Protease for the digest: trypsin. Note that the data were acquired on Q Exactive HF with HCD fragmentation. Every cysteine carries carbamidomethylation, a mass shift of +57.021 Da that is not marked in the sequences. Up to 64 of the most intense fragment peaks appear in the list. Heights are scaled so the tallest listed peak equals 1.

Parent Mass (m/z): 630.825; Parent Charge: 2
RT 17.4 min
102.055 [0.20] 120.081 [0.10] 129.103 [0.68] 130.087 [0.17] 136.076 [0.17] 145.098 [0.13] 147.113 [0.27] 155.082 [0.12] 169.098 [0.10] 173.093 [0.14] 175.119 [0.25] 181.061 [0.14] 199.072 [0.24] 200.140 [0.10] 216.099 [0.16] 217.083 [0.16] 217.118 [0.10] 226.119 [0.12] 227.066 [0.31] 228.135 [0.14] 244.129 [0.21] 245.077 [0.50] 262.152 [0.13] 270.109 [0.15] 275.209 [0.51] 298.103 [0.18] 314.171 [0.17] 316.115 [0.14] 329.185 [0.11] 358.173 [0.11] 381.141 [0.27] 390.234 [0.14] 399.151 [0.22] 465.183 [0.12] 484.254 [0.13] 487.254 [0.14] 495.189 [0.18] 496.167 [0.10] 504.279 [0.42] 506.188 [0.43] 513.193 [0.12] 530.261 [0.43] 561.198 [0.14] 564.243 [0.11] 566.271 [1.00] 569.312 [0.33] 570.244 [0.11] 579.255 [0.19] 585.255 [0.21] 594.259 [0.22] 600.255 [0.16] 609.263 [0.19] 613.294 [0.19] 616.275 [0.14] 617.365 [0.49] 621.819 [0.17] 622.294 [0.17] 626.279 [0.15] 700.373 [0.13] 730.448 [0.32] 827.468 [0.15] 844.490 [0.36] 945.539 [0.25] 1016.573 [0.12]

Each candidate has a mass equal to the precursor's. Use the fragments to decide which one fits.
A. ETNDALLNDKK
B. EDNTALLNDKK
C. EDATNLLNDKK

The answer is EDATNLLNDKK, option C. Matched fragment ions of the b and y series: 6 for A, 8 for B and 11 for C.

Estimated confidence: 99%
Fragment assignments: 147.113 is y1 | 275.209 is y2 | 390.234 is y3 | 504.279 is y4 | 617.365 is y5 | 730.448 is y6 | 844.490 is y7 | 945.539 is y8 | 1016.573 is y9 | 245.077 is b2 | 316.115 is b3 | 129.103 is y1-H2O | 130.087 is y1-NH3 | 487.254 is y4-NH3 | 827.468 is y7-NH3 | 227.066 is b2-H2O | 298.103 is b3-H2O | 399.151 is b4-H2O | 513.193 is b5-H2O | 626.279 is b6-H2O | 102.055 is a1 | 217.083 is a2 | 621.819 is parent-H2O++ | 329.185 is int TNL | 358.173 is int NDK